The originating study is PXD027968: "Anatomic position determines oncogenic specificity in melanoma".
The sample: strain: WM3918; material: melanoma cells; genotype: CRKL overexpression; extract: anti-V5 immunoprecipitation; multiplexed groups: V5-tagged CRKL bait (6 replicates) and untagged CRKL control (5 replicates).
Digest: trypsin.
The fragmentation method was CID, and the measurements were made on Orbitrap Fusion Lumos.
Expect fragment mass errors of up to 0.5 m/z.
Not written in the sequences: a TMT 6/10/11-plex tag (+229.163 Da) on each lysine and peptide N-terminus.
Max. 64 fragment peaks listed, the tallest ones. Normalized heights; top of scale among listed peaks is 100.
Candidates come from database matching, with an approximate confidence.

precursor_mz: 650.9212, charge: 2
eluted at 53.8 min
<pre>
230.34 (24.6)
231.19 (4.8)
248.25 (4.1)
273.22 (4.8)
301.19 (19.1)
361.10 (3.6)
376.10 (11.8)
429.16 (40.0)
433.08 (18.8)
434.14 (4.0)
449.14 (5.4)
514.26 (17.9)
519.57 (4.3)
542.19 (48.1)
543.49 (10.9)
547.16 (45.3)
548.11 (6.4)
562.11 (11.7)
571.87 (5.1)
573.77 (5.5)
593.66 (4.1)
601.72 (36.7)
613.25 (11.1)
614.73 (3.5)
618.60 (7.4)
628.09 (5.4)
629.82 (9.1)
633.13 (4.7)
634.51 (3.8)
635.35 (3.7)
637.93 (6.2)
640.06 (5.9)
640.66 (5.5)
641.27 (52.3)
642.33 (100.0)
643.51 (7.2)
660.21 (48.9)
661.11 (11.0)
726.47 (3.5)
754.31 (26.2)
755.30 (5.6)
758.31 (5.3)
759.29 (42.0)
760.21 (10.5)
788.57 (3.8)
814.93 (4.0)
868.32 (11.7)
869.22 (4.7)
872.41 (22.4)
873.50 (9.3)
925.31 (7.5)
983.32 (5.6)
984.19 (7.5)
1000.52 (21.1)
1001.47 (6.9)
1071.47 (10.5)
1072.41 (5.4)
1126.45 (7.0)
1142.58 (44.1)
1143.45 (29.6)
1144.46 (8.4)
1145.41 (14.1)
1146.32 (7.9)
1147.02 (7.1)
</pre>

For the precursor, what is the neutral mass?
It is 1299.828 Da, since (m/z − 1.00728) × 2 gives that value.

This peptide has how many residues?
Number of residues: 8.

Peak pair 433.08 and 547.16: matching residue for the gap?
The two peaks differ by 114.08; this matches asparagine (N), residue mass 114.04.

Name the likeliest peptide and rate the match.
- ANIIINGK, probability 0.90

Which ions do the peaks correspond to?
641.27 -> b4; 660.21 -> y4; 547.16 -> y3; 754.31 -> b5; 1000.52 -> y7; 301.19 -> b1; 433.08 -> y2; 376.10 -> y1; 868.32 -> b6; 613.25 -> a4; 661.11 -> y4 13C; 925.31 -> b7; 1001.47 -> y7 13C; 548.11 -> y3 13C; 869.22 -> b6 13C; 434.14 -> y2 13C

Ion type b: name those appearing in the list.
b1, b4, b5, b6 and b7.